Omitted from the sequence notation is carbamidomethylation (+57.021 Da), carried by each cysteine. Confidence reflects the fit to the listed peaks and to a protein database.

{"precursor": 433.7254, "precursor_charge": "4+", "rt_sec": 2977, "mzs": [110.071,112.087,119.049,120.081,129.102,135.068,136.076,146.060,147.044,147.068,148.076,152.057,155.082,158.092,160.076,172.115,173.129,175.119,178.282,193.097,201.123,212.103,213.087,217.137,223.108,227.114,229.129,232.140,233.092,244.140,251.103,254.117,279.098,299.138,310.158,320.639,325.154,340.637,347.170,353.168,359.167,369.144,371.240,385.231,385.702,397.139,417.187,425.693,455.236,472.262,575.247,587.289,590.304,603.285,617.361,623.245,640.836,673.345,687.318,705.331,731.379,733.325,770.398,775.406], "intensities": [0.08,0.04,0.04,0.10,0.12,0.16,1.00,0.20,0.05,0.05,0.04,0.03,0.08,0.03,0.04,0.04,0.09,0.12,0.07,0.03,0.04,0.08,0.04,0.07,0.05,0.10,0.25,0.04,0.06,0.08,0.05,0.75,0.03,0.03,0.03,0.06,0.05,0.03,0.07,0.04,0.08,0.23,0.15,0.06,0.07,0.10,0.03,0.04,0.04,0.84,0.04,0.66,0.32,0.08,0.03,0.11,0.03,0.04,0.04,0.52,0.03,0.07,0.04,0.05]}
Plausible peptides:
#1 FINHHCEPNLVPVR (prob. 60%)
Precursor neutral mass: 1730.872 Da
Annotated peaks:
* 110.071 = Imm-H
* 112.087 = Imm-R-NH3
* 120.081 = Imm-F
* 158.092 = y1-NH3
* 175.119 = y1
* 371.240 = y3
* 575.247 = b9(2+)

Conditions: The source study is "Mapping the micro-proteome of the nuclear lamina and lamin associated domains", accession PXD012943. In terms of species, the sample is from Mus musculus. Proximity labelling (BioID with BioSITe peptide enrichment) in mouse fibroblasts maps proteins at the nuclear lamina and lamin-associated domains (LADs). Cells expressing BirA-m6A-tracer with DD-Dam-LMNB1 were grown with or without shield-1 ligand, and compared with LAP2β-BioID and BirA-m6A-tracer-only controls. Proteins were cut into peptides with trypsin. Spectra were acquired by HCD fragmentation; the instrument was LTQ Orbitrap.